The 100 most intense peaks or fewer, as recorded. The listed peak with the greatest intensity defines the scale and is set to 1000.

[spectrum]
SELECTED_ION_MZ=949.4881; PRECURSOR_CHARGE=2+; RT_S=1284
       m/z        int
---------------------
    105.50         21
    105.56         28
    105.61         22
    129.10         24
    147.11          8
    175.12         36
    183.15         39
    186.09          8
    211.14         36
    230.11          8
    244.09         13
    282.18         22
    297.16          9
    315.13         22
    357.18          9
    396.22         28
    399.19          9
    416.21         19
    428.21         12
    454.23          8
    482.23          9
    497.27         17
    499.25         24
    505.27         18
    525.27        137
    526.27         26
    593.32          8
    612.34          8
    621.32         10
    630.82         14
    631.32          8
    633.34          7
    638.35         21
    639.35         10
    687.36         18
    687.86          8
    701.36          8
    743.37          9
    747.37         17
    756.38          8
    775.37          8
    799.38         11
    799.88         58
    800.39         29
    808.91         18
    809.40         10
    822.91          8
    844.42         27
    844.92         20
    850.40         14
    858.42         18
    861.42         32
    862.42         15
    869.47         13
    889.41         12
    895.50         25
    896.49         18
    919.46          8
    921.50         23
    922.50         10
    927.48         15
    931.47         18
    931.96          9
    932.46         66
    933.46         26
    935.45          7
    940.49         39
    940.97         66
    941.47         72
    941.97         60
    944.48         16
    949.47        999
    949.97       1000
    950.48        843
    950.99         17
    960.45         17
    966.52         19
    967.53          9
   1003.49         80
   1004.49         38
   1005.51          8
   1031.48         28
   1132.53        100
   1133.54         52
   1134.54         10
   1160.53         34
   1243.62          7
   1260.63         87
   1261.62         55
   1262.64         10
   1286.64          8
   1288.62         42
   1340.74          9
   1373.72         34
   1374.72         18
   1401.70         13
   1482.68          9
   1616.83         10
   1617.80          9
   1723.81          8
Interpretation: [Delta:H(2)C(2)]-ALANEIKEAANNQGSSVR
Match confidence: 0.90
Precursor error: -2.0 ppm; Bonds covered: 13 of 17; From protein: Small ribosomal subunit protein uS7 (rpsG, B2UMU3); Position in protein: 120-137; Taxon: Akkermansia muciniphila; Measured neutral mass: 1896.962 Da; Stretches of unproven order: A1-L2, G14-V17
Annotation: {"175.12": "y1", "183.15": "a2", "186.09": "int. AN", "211.14": "b2", "244.09": "int. NE", "282.18": "b3", "315.13": "int. ANE", "396.22": "b4", "428.21": "int. LANE", "497.27": "a5", "505.27": "y5", "525.27": "b5", "526.27": "b5 M+1", "621.32": "b6-NH3", "630.82": "y12++", "631.32": "y12++ M+1", "633.34": "y6", "638.35": "b6", "639.35": "b6 M+1", "687.36": "y13++", "687.86": "y13++ M+1", "743.37": "y14-NH3++", "747.37": "y7", "808.91": "y15++", "809.40": "y15++ M+1", "844.42": "y16++", "844.92": "y16++ M+1", "861.42": "y8", "862.42": "y8 M+1", "895.50": "b8", "932.46": "y9", "933.46": "y9 M+1", "940.49": "precursor-H2O++", "940.97": "precursor-NH3++", "941.47": "precursor-NH3++ M+1", "966.52": "b9", "967.53": "b9 M+1", "1003.49": "y10", "1004.49": "y10 M+1", "1132.53": "y11", "1133.54": "y11 M+1", "1134.54": "y11 M+2", "1243.62": "y12-NH3", "1260.63": "y12", "1261.62": "y12 M+1", "1373.72": "y13", "1374.72": "y13 M+1"}

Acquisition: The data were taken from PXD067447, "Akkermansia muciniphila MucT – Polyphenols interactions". Organism of origin: Akkermansia muciniphila ATCC BAA-835. Conditions of this sample: strain: MucT (ATCC BAA-835); material: cells; medium: basal medium; treatment: vehicle control; time: 21 h. Enzyme used for proteolysis: trypsin. MS instrument: Orbitrap Exploris 480 | fragmentation: HCD.